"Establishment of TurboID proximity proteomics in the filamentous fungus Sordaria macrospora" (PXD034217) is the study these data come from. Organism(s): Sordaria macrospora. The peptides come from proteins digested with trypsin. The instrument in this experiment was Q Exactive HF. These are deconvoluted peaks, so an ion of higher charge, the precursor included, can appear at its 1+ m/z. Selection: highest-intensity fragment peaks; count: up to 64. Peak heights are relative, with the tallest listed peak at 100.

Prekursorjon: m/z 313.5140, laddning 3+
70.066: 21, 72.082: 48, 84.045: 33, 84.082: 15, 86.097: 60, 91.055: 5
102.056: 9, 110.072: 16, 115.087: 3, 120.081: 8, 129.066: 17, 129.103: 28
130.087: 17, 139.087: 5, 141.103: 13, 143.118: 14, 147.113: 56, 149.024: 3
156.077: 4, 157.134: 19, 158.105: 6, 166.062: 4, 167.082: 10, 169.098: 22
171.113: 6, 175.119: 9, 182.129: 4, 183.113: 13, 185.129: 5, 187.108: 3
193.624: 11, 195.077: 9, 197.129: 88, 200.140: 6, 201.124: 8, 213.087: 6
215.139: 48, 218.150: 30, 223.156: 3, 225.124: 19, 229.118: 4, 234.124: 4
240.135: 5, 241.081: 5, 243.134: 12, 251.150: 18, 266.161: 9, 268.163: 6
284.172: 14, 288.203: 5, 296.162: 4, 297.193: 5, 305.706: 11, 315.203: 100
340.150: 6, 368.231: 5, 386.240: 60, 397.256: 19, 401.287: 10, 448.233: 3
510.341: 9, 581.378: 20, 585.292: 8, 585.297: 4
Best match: EEVAILHK (secure, 99%)
PTMs: none
Elemental formula: C42H71N11O13
Theoretical neutral mass: 937.5233 Da
Error: -3.3 ppm
Share of listed intensity explained: 35%
Species: Sordaria macrospora
Annotation: 72.082 = imm V, 84.045 = imm E-H2O, 84.082 = imm K-NH3, 86.097 = imm L/I, 102.056 = a1, 110.072 = imm H, 129.103 = y1-H2O, 130.087 = y1-NH3, 147.113 = y1, 241.081 = b2-H2O, 266.161 = y2-H2O, 284.172 = y2, 340.150 = b3-H2O, 397.256 = y3, 510.341 = y4, 581.378 = y5